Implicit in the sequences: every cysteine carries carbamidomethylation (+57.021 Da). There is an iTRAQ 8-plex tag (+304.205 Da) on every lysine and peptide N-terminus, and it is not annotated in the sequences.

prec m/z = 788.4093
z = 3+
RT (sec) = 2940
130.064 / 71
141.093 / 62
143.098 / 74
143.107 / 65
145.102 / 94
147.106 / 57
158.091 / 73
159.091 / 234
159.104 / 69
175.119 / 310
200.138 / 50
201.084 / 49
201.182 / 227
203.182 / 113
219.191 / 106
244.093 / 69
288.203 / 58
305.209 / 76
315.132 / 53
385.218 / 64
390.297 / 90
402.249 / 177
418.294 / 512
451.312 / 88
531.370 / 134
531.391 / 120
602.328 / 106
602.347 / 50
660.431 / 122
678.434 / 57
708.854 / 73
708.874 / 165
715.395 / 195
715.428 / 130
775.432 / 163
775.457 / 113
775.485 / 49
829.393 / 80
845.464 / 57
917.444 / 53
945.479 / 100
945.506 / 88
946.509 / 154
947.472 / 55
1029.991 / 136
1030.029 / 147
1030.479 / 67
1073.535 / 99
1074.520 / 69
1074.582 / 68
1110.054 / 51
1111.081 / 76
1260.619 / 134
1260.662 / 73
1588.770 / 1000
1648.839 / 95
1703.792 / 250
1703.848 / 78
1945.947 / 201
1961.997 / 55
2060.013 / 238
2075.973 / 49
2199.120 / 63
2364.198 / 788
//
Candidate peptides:
  LLEN(+0.98)GDRWETEIAENLR (confidence 0.95)
Mods: deamidation on N4; Elemental formula: C95[13C]7H163N28[15N]O35; Theoretical neutral mass: 2362.2072 Da; Precursor mass error: -0.5 ppm; Matched intensity: 50%; Bond coverage: 12 of 16; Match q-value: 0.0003; Neutral mass: 2362.206 Da
What each peak is:
y1-17	158.091
Imm-W	159.091
y1	175.119
internal EN	244.093
y2	288.203
internal AEN	315.132
y3-17	385.218
a1	390.297
y3	402.249
b1	418.294
b2	531.391
y5	602.328
b3	660.431
y11^2	708.874
y6	715.428
b4	775.457
y8	945.506
b15-17^2	1029.991
y10	1260.619
y13	1588.770
b11	1648.839
y14	1703.792
y16	1945.947
b14	1961.997

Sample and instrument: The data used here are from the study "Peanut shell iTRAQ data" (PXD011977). Source species: Arachis hypogaea. The enzyme used for digestion was trypsin. Measured on TripleTOF 5600.